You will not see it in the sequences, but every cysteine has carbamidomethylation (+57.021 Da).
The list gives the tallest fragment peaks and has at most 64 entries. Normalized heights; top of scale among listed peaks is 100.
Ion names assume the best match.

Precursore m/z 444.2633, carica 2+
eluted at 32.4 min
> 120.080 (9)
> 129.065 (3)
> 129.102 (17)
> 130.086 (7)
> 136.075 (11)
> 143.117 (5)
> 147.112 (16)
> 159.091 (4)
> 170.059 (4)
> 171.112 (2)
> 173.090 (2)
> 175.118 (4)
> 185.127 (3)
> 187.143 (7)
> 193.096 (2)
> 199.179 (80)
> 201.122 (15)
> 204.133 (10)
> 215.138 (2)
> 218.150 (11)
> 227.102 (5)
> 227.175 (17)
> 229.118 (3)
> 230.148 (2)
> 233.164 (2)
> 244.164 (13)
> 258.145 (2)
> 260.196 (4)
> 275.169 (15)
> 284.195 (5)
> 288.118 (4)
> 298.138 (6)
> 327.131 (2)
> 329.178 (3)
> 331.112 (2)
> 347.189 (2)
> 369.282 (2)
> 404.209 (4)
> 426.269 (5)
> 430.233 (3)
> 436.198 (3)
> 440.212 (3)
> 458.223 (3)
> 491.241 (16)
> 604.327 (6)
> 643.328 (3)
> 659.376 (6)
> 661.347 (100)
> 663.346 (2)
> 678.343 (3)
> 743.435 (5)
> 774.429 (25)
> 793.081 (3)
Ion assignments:
147.112,y1
204.133,y2
275.169,y3
404.209,y4
491.241,y5
604.327,y6
661.347,y7
774.429,y8
227.175,b2
284.195,b3
129.102,y1-H2O
130.086,y1-NH3
258.145,y3-NH3
199.179,a2
129.065,int(AG)
143.117,int(LG-CO)
171.112,int(LG)
201.122,int(LS)
288.118,int(SEA)
Putative IDs: {"LLGLSEAGK": "near certain, 99%"}
Mods: none
Chemical formula: C39H70N10O13
Intensity explained: 71%
Bonds covered: 8 of 8
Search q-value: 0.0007
Protein's organism: Caenorhabditis elegans
Observed mass: 886.512 Da

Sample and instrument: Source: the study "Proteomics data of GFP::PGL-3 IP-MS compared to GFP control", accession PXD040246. The sample derives from Caenorhabditis elegans. The sample: material: embryos; treatment: heat stress (26 °C); extract: GFP-Trap immunoprecipitation. Protease: trypsin. Spectra were acquired by HCD fragmentation; the instrument was Orbitrap Exploris 480.